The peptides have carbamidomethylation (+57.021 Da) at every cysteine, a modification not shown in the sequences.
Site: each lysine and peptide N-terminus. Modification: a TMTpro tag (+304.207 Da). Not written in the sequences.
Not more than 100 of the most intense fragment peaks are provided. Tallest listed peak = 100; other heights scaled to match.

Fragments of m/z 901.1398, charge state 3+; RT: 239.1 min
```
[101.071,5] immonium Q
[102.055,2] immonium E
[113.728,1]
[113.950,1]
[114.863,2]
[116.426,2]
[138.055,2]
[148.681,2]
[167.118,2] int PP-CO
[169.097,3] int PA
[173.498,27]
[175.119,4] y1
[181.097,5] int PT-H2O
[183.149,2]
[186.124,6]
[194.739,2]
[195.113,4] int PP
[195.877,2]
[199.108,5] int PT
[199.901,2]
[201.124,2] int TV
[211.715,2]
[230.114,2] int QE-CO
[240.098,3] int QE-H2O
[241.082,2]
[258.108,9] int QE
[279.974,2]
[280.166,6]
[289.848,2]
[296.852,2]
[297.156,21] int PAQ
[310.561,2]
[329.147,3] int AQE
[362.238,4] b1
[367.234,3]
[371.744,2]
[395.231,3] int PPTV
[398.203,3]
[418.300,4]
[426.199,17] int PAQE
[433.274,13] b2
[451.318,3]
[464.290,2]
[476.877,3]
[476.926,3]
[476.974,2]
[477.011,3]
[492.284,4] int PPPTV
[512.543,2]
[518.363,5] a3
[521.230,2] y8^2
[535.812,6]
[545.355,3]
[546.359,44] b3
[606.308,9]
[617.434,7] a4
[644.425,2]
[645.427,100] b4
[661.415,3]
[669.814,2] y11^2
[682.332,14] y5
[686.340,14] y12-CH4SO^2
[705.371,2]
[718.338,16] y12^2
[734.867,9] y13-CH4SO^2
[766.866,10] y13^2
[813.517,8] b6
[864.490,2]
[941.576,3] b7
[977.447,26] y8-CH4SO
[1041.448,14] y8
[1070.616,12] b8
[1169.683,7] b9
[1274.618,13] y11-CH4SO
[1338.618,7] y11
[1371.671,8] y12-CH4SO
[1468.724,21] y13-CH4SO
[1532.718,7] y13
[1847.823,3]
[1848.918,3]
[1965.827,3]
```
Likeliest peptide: GAIVPAQEVPPPTVPM[+15.9949]DYSWAR (0.99)
PTMs: oxidation on M16 | Molecular formula: C117[13C]7H190N28[15N]2O35S | Error: +2.6 ppm | Cleavages seen: 13 of 21 | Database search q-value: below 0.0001 | Protein match: ATP-citrate synthase (Acly, Q91V92) | Precursor neutral mass: 2700.398 Da | Residues whose order the peaks leave open: P5-A6, P12-V14, P15-D17, Y18-A21

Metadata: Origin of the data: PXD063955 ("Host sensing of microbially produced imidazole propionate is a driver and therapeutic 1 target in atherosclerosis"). Taxonomy: Mus musculus. Enzymatic digestion was performed using trypsin. Fragment spectra were generated by HCD and measured on Orbitrap Fusion.